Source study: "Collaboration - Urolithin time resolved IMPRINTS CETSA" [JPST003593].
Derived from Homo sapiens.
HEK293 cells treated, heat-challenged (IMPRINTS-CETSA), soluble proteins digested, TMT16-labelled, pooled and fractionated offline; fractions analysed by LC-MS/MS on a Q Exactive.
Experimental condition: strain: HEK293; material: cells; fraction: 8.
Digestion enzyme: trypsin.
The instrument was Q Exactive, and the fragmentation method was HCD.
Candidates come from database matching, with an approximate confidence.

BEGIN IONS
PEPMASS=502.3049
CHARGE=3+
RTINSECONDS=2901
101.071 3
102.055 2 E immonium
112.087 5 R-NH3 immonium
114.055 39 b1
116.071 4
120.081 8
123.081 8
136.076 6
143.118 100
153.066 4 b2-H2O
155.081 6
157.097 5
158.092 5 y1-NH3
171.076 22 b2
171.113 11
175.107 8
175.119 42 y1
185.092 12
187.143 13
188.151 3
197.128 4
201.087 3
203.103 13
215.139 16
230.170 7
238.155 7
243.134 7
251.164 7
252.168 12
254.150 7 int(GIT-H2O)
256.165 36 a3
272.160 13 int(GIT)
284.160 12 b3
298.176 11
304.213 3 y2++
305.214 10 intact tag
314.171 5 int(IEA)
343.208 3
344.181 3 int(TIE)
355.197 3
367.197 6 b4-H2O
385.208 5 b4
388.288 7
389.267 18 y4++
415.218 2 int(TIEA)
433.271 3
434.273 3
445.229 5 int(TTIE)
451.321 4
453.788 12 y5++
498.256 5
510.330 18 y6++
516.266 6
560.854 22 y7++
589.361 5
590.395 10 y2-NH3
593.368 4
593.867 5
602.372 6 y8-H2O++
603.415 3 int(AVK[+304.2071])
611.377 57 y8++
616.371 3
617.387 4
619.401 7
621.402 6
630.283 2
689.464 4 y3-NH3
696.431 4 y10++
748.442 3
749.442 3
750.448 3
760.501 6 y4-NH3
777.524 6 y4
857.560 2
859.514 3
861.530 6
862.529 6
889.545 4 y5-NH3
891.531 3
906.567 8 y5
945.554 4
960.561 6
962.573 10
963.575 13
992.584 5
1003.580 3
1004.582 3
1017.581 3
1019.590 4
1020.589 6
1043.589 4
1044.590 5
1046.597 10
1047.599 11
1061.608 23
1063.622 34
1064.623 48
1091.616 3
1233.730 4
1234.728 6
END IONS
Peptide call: [+42.0106]-AGITTIEAVK[+304.2071]R
Probability: 99%
Other contenders: none
PTMs: acetylation on the N-terminus and a TMTpro tag on K10
Monoisotopic mass: 1503.8945 Da
Explained intensity: 41%
Bonds covered: 9 of 10
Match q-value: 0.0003
Observed mass: 1503.893 Da
Order taken from the database: A8-V9